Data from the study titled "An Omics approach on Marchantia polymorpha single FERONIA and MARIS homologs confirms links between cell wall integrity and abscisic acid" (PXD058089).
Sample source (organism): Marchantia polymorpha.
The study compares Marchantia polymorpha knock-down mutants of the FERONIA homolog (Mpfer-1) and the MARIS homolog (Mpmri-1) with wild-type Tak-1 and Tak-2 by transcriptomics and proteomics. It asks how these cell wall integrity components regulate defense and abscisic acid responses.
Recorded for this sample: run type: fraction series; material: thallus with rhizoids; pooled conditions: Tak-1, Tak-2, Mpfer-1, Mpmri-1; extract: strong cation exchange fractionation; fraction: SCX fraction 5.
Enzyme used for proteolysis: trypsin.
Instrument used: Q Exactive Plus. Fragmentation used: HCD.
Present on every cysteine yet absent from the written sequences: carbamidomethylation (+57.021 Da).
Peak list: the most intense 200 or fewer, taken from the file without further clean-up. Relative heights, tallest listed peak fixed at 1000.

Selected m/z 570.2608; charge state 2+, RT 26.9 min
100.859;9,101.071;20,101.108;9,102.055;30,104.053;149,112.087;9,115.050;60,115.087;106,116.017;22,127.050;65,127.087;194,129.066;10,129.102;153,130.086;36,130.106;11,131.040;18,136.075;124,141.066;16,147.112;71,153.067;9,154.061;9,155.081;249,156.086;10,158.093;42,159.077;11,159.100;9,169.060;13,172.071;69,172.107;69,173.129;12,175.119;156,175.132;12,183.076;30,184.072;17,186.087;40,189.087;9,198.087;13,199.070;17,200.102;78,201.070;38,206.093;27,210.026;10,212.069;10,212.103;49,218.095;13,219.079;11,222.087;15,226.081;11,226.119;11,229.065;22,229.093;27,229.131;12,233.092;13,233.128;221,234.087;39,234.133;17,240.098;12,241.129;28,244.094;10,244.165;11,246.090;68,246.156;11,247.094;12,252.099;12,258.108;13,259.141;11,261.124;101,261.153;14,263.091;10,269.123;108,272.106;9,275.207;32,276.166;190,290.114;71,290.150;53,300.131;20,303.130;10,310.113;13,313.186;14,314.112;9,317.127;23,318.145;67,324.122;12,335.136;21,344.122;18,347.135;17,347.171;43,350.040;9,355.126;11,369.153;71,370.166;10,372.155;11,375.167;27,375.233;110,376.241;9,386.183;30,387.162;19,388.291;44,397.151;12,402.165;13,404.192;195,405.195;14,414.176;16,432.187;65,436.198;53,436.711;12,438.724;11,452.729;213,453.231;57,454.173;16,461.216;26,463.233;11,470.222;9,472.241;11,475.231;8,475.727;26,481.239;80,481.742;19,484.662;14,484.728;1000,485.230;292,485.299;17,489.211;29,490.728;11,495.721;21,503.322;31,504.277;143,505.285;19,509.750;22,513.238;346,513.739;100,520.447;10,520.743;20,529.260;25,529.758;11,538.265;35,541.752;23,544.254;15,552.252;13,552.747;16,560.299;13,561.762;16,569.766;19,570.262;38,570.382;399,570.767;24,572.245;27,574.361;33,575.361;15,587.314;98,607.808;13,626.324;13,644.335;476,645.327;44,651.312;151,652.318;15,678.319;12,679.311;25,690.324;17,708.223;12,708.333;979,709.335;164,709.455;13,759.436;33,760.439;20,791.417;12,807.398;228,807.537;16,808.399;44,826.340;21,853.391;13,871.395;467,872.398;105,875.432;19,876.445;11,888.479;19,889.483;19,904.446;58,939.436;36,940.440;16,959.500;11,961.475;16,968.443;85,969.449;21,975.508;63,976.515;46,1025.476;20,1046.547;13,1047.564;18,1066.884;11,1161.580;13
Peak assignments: E immonium = 102.06, M immonium = 104.05, R-NH3 immonium = 112.09, b2 = 115.05, internal GP-CO = 127.09, Y immonium = 136.08, b3-H2O = 154.06, internal GP = 155.08, internal GP isotope = 156.09, y1-NH3 = 158.09, b3 = 172.07, y1 = 175.12, internal GGP = 212.10, internal PY-CO = 233.13, internal PY-CO isotope = 234.13, a4 = 241.13, y2-NH3 = 259.14, internal PY = 261.12, b4 = 269.12, y2 = 276.17, internal GPY = 318.15, internal GGPY = 375.17, y3 = 375.23, a5 = 404.19, a5 isotope = 405.20, b5-H2O = 414.18, b5 = 432.19, y7 2+ = 436.20, y8-CH4SO 2+ = 452.73, y8-CH4SO 2+ isotope = 453.23, a6 = 461.22, y8-H2O 2+ = 475.73, y9-CH4SO 2+ = 481.24, y9-CH4SO 2+ isotope = 481.74, y8 2+ = 484.73, y8 2+ isotope = 485.23, b6 = 489.21, y4 = 504.28, y4 isotope = 505.29, y10-CH4SO 2+ = 509.75, y9 2+ = 513.24, y9 2+ isotope = 513.74, precursor-CH4SO 2+ = 538.27, y10 2+ = 541.75, precursor 2+ = 570.26, precursor 2+ isotope = 570.77, b7-CH4SO = 572.25, y5-CH4SO = 587.31, y6-CH4SO = 644.34, y5 = 651.31, y5 isotope = 652.32, y6-H2O = 690.32, y6 = 708.33, y6 isotope = 709.34, y7-CH4SO = 807.40, y7-CH4SO isotope = 808.40, y7-H2O = 853.39, y7 = 871.40, y7 isotope = 872.40, y8-CH4SO = 904.45, y9-CH4SO = 961.48, y8 = 968.44, y8 isotope = 969.45, y9 = 1025.48
Proposed sequence: GGGPYGM(+15.99)EVTR
Confidence: high, 99%
Modified residues: oxidation on M7 | Chemical formula: C47H74N14O17S | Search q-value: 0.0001 | Source protein: Uncharacterized protein (AXG93_517s1360, A0A176VJY3) | Residues: 105-115 | Species: Marchantia polymorpha